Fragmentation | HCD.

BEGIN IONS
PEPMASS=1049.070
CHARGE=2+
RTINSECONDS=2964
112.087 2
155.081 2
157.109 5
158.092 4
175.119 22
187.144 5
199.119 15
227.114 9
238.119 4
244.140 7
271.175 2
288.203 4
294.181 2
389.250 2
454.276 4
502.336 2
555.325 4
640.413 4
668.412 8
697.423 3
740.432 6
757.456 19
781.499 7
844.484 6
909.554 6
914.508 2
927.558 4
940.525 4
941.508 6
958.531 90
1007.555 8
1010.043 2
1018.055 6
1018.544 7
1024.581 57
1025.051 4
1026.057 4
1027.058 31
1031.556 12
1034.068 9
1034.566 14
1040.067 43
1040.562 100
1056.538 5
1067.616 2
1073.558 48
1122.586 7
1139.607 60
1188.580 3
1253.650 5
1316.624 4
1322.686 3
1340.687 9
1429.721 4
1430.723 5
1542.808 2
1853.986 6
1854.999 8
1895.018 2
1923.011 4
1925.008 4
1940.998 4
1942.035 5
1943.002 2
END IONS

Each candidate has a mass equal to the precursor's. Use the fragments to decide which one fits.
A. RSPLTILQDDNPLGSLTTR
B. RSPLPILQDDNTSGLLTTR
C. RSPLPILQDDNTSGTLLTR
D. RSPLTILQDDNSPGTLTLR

Option D.

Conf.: secure
Marked peaks: 175.119 -> y_1, 288.203 -> y_2, 389.250 -> y_3, 502.336 -> y_4, 757.456 -> y_7, 844.484 -> y_8, 958.531 -> y_9, 1073.558 -> y_10, 1188.580 -> y_11, 1316.624 -> y_12, 1429.721 -> y_13, 1542.808 -> y_14, 1853.986 -> y_17, 1940.998 -> y_18, 244.140 -> b_2, 454.276 -> b_4, 555.325 -> b_5, 668.412 -> b_6, 781.499 -> b_7, 909.554 -> b_8, 1024.581 -> b_9, 1139.607 -> b_10, 1253.650 -> b_11, 1340.687 -> b_12, 1923.011 -> b_18, 157.109 -> y_1-H2O, 158.092 -> y_1-NH3, 271.175 -> y_2-NH3, 740.432 -> y_7-NH3, 940.525 -> y_9-H2O, 941.508 -> y_9-NH3, 1056.538 -> y_10-NH3, 227.114 -> b_2-NH3, 1007.555 -> b_9-NH3, 1122.586 -> b_10-NH3, 1322.686 -> b_12-H2O, 640.413 -> a_6, 1895.018 -> a_18, 1040.067 -> precursor-H2O^2+, 1040.562 -> precursor-NH3^2+, 155.081 -> internal PG, 112.087 -> imm(R-NH3), 1430.723 -> y_13 isotope, 1854.999 -> y_17 isotope